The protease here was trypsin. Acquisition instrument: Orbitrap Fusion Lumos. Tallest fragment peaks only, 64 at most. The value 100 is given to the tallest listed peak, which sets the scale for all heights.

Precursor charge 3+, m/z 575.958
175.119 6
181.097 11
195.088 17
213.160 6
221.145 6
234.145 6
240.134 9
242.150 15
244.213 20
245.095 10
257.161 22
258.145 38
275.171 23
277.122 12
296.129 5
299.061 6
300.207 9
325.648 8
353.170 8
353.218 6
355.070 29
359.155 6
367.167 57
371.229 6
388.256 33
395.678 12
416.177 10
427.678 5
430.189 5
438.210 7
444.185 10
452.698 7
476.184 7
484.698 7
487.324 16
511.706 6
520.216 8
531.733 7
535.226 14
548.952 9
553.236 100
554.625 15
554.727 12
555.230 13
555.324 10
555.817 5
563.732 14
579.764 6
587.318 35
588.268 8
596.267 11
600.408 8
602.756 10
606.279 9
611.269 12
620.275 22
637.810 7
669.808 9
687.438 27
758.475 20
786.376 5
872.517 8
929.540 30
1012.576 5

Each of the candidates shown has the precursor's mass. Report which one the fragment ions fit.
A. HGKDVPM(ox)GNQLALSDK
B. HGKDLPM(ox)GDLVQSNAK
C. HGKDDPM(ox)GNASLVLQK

Selected: C, HGKDDPM(ox)GNASLVLQK.

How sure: secure
Assigned peaks:
275.171,y2
388.256,y3
487.324,y4
600.408,y5
687.438,y6
758.475,y7
872.517,y8
929.540,y9
587.318,y11^2
195.088,b2
438.210,b4
553.236,b5
277.122,b5^2
325.648,b6^2
427.678,b8^2
484.698,b9^2
520.216,b10^2
563.732,b11^2
620.275,b12^2
669.808,b13^2
257.161,y2-H2O
258.145,y2-NH3
371.229,y3-NH3
1012.576,y10-CH4SO
535.226,b5-H2O
476.184,b9-NH3^2
511.706,b10-NH3^2
554.727,b11-H2O^2
611.269,b12-H2O^2
554.625,precursor-CH4SO^3
213.160,internal LV
242.150,internal LQ
245.095,internal PM(ox)
359.155,internal KDD
416.177,internal GKDD
555.230,b11-H2O^2 iso1